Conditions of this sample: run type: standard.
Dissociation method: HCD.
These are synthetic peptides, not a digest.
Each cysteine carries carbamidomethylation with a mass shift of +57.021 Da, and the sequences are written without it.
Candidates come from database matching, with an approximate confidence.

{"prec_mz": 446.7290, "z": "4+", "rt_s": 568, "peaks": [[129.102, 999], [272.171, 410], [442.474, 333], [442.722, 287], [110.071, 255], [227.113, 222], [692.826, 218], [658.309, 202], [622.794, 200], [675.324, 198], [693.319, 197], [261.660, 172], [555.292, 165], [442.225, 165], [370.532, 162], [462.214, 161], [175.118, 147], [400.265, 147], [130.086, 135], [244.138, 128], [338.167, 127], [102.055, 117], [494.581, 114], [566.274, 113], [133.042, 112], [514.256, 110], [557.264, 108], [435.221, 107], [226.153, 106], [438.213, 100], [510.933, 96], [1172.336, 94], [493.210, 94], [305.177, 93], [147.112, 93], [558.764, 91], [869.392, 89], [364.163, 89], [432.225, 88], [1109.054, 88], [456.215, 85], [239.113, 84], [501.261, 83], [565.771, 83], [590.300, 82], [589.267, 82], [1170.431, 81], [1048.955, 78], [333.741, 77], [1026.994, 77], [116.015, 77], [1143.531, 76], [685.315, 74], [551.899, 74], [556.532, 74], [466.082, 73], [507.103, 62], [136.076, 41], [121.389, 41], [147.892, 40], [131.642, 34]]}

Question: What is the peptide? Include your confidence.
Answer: SRPKANSRPDCDKPR (prob. 99%)

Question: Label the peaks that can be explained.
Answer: 133.042 C(cam) immonium | 175.118 y1 | 226.153 int. PK | 227.113 b2-NH3 | 244.138 b2 | 261.660 b5-H2O 2+ | 272.171 y2 | 338.167 y5 2+ | 370.532 b10 3+ | 400.265 y3 | 442.225 prec-H2O 4+ | 442.474 prec-NH3 4+ | 442.722 prec-NH3 4+ isotope | 462.214 b12 3+ | 514.256 y13 3+ | 555.292 b10 2+ | 557.264 y9-NH3 2+ | 565.771 y9 2+ | 566.274 y9 2+ isotope | 622.794 y10 2+ | 658.309 y11 2+ | 675.324 y5 | 692.826 b12 2+ | 869.392 y7-H2O